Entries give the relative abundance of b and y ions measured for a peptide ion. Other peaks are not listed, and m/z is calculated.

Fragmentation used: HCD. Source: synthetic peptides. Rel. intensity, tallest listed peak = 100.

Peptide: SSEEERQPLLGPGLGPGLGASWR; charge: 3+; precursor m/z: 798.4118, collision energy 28
175.0713 | 2 (b2)
175.1190 | 5 (y1)
304.1139 | 1 (b3)
361.1983 | 3 (y2)
422.2272 | 31 (y8^2)
423.6830 | 6 (b7^2)
448.2303 | 6 (y3)
450.7379 | 14 (y9^2)
472.2094 | 9 (b8^2)
507.2800 | 3 (y10^2)
519.2674 | 5 (y4)
528.7515 | 14 (b9^2)
562.1991 | 1 (b5)
576.2889 | 35 (y5)
584.3171 | 58 (y12^2)
612.8278 | 41 (y13^2)
613.8042 | 14 (b11^2)
662.3306 | 2 (b12^2)
669.3699 | 6 (y14^2)
689.3729 | 8 (y6)
690.8413 | 22 (b13^2)
718.3002 | 7 (b6)
746.3944 | 8 (y7)
747.3834 | 13 (b14^2)
774.4383 | 8 (y16^2)
775.8941 | 10 (b15^2)
843.4471 | 71 (y8)
846.3588 | 25 (b7)
900.4686 | 100 (y9)
916.5181 | 3 (y18^2)
981.0394 | 3 (y19^2)
1013.5527 | 9 (y10)
1045.5607 | 3 (y20^2)
1056.4956 | 24 (b9)
1070.5741 | 8 (y11)
1110.0820 | 2 (y21^2)
1167.6270 | 20 (y12)
1169.5797 | 50 (b10)
1224.6484 | 30 (y13)
1226.6012 | 44 (b11)
1337.7324 | 6 (y14)
1380.6754 | 5 (b13)
1493.7594 | 4 (b14)
1550.7809 | 7 (b15)

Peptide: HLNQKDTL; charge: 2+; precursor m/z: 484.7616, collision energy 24
233.1496 | 32 (y2)
251.1503 | 61 (b2)
368.6905 | 45 (b6^2)
419.2143 | 100 (b7^2)
621.3467 | 33 (b5)
718.3730 | 82 (y6)
831.4570 | 40 (y7)

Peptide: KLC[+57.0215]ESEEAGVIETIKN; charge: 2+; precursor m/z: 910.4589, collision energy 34
133.0608 | 13 (y1)
242.1863 | 31 (b2)
261.1557 | 100 (y2)
374.2398 | 12 (y3)
475.2875 | 10 (y4)
502.7213 | 16 (b9^2)
604.3301 | 13 (y5)
747.3342 | 11 (b6)
876.3768 | 16 (b7)
947.4139 | 23 (b8)
1004.4354 | 62 (b9)
1103.5038 | 88 (b10)
1216.5878 | 25 (b11)

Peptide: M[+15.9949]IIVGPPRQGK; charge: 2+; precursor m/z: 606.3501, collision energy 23
147.1128 | 9 (y1)
261.1267 | 56 (b2)
374.2108 | 71 (b3)
473.2792 | 29 (b4)
476.2903 | 35 (y9^2)
530.3007 | 16 (b5)
682.3995 | 55 (y6)
739.4210 | 100 (y7)
838.4894 | 81 (y8)
951.5734 | 57 (y9)

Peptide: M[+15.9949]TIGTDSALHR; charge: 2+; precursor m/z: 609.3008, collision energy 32
175.1190 | 42 (y1)
249.0903 | 33 (b2)
312.1779 | 9 (y2)
362.1744 | 9 (b3)
400.2065 | 2 (y7^2)
425.2619 | 4 (y3)
428.7172 | 3 (y8^2)
485.2592 | 6 (y9^2)
496.2990 | 4 (y4)
583.3311 | 28 (y5)
698.3580 | 16 (y6)
799.4057 | 19 (y7)
856.4272 | 100 (y8)
969.5112 | 43 (y9)
1070.5588 | 8 (y10)

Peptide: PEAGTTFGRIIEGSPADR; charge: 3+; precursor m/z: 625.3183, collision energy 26
175.1190 | 6 (y1)
227.1026 | 32 (b2)
229.6215 | 1 (y4^2)
298.1397 | 10 (b3)
355.1612 | 2 (b4)
456.2089 | 2 (b5)
458.2358 | 2 (y4)
459.2274 | 3 (b9^2)
515.7695 | 4 (b10^2)
545.2678 | 1 (y5)
557.2566 | 1 (b6)
572.3115 | 3 (b11^2)
585.8149 | 4 (y11^2)
602.2892 | 6 (y6)
636.8328 | 4 (b12^2)
659.3491 | 7 (y12^2)
665.3435 | 1 (b13^2)
708.8595 | 2 (b14^2)
709.8730 | 14 (y13^2)
731.3318 | 6 (y7)
760.3968 | 8 (y14^2)
788.9075 | 33 (y15^2)
824.4261 | 100 (y16^2)
844.4159 | 2 (y8)
850.4179 | 3 (b17^2)
888.9474 | 38 (y17^2)
957.5000 | 1 (y9)
1143.6157 | 1 (b11)